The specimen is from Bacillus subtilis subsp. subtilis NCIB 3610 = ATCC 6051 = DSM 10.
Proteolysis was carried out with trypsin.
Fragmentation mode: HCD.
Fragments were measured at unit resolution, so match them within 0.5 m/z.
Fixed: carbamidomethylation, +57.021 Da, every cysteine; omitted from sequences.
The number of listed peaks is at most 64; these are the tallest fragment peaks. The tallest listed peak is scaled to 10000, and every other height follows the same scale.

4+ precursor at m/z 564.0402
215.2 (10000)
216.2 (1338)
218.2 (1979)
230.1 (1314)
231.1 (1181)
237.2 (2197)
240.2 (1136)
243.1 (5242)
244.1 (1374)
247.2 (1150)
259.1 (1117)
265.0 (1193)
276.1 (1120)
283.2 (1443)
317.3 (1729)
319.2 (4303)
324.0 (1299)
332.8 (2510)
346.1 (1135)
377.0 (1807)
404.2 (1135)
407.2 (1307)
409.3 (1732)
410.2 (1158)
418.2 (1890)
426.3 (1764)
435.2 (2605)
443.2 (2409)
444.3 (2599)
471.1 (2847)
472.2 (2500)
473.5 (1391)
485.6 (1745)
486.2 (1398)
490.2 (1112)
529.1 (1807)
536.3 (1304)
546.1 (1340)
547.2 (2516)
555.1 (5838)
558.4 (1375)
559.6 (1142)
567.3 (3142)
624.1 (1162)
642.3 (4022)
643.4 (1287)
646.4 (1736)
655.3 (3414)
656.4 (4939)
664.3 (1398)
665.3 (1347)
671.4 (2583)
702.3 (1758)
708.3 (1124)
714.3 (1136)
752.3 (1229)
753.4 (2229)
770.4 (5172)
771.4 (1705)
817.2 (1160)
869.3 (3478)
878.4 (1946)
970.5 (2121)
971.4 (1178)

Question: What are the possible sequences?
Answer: LETTFKEDGVYTVQSHVTAK
Confidence in the match: 99%

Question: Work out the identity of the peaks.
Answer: 215.2: a2, 218.2: y2, 243.1: b2, 319.2: y3, 418.2: y4, 567.3: y10^2+, 642.3: y6, 643.4: y6 M+1, 753.4: y7-NH3, 770.4: y7, 771.4: y7 M+1, 970.5: y9, 971.4: y9 M+1